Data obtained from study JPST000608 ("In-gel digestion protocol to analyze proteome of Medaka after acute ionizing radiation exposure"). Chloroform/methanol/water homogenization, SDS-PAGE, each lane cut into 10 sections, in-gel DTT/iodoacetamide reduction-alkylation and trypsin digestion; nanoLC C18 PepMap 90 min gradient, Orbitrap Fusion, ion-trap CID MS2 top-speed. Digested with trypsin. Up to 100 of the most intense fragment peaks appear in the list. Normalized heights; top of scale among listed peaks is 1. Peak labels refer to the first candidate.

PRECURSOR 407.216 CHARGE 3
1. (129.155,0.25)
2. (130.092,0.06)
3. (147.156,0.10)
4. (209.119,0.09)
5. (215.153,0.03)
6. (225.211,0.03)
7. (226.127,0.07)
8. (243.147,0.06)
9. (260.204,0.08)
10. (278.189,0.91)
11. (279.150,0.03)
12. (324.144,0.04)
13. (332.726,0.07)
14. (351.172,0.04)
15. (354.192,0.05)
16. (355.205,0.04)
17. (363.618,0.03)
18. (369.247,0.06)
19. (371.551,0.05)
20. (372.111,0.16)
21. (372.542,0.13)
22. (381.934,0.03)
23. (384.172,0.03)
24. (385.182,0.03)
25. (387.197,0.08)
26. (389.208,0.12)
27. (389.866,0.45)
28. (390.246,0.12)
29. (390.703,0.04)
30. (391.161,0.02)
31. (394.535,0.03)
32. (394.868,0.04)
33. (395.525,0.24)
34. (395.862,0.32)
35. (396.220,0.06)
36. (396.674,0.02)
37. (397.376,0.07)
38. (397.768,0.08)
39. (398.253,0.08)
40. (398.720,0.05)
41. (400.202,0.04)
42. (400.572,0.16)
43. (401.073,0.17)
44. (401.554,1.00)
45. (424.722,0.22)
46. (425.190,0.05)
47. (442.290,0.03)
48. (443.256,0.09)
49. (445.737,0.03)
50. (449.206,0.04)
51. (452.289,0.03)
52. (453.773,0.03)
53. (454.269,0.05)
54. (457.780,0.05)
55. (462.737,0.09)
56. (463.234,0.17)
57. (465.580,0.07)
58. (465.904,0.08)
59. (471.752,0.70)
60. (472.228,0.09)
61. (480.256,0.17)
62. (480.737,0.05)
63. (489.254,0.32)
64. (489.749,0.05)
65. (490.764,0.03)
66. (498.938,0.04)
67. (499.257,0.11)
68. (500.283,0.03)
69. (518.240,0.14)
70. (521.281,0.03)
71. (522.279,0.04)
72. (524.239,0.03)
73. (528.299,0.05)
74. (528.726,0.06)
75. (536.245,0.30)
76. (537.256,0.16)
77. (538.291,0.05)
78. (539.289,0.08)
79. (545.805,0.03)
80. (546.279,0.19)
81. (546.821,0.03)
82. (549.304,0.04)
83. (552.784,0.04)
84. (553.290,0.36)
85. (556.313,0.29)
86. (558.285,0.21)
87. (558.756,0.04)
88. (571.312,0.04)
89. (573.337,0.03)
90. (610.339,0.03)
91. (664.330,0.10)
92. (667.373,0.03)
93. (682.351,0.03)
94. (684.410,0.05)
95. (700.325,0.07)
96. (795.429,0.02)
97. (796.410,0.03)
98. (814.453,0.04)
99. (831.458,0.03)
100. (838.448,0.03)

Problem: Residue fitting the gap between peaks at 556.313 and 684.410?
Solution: The spacing comes out at 128.097. That corresponds to lysine (K), residue mass 128.095.

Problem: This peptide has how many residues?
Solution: It has 10 residues.

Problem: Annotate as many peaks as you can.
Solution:
- 536.245: y4
- 664.330: y5
- 389.208: y6(2+)
- 424.722: y7(2+)
- 489.254: y8(2+)
- 553.290: y9(2+)
- 243.147: b2
- 556.313: b5
- 684.410: b6
- 471.752: b8(2+)
- 537.256: b9(2+)
- 518.240: y4-H2O
- 324.144: y5-NH3(2+)
- 831.458: y7-NH3
- 480.256: y8-H2O(2+)
- 480.737: y8-NH3(2+)
- 226.127: b2-NH3
- 538.291: b5-H2O
- 539.289: b5-NH3
- 667.373: b6-NH3
- 795.429: b7-H2O
- 796.410: b7-NH3
- 398.720: b7-NH3(2+)
- 462.737: b8-H2O(2+)
- 463.234: b8-NH3(2+)
- 215.153: a2
- 401.554: precursor-NH3(3+)
- 489.749: y8(2+) M+1

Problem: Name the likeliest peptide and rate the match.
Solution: NKEALKEEMK (0.99)

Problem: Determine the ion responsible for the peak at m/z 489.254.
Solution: m/z 489.254 is assigned as y8(2+), that is, the last 8 residues (EALKEEMK), charge 2+.

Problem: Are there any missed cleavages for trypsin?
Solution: 2, C-terminal to K2 and K6.

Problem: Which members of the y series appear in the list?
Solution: y4, y5, y6, y7, y8 and y9.

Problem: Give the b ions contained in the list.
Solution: b2, b5, b6, b8 and b9.